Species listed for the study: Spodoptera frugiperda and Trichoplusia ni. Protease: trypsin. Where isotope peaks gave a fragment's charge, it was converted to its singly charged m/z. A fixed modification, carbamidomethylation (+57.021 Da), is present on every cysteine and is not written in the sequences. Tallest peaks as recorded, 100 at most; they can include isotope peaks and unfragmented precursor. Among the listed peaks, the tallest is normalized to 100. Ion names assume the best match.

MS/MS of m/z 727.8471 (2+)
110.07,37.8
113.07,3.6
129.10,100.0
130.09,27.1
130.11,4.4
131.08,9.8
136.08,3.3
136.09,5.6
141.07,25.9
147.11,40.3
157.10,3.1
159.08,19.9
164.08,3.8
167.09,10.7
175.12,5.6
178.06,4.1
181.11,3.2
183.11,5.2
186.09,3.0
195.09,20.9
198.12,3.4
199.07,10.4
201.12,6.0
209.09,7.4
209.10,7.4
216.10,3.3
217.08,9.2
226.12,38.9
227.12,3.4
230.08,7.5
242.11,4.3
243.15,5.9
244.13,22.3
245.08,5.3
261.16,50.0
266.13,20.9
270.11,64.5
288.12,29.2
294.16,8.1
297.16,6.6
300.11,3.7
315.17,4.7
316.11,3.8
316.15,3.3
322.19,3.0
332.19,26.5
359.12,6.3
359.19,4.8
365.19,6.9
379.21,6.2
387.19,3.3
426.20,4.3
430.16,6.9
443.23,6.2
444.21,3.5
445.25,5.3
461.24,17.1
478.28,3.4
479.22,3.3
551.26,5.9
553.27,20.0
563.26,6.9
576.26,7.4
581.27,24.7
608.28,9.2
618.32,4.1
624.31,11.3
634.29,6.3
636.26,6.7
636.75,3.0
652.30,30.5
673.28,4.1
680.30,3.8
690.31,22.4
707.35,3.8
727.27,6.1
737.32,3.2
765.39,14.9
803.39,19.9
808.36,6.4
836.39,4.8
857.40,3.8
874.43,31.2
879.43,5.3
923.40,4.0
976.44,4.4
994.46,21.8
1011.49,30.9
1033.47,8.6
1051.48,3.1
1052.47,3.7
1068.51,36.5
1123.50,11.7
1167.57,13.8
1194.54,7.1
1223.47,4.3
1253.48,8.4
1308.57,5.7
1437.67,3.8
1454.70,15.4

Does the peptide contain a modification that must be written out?
Nope.

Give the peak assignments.
y1 147.11
y2 261.16
y3 332.19
y4 461.24
y5 576.26
y6 690.31
y7 803.39
y8 874.43
y9 1011.49
y10 1068.51
y11 1167.57
b2 159.08
b3 288.12
b4 387.19
b5 444.21
b6 581.27
b7 652.30
b8 765.39
b9 879.43
b10 994.46
b11 1123.50
b12 1194.54
b13 1308.57
y1-H2O 129.10
y1-NH3 130.09
y2-H2O 243.15
y2-NH3 244.13
y3-NH3 315.17
y4-H2O 443.23
y6-NH3 673.28
y8-NH3 857.40
y10-NH3 1051.48
b2-H2O 141.07
b3-H2O 270.11
b5-H2O 426.20
b6-H2O 563.26
b7-H2O 634.29
b10-H2O 976.44
a2 131.08
a4 359.19
a6 553.27
a7 624.31
int(VG) 157.10
int(GH-CO) 167.09
int(HA-CO) 181.11
int(AN) 186.09
int(GH) 195.09
int(SE-H2O) 199.07
int(HA) 209.10
int(SE) 217.08
int(ND) 230.08
int(DE) 245.08
int(GHA) 266.13
int(VGH) 294.16
int(DEA) 316.11
int(SEV) 316.15
int(HAI) 322.19
int(NDE) 359.12
int(VGHA) 365.19
int(GHAI) 379.21
int(NDEA) 430.16
H immonium 110.07
y1-H2O M+1 130.11

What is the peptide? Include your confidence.
#1 ASEVGHAINDEANK, probability 0.99

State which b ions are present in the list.
b2, b3, b4, b5, b6, b7, b8, b9, b10, b11, b12 and b13.

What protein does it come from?
Ankyrin-3 isoform X1 (LOC118280717, A0A9R0DXM4, Spodoptera frugiperda), residues 2131 to 2144; number of other genes with the same peptide: 1.

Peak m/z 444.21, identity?
That peak, m/z 444.21, is b5: the first 5 residues (ASEVG), charge 1+.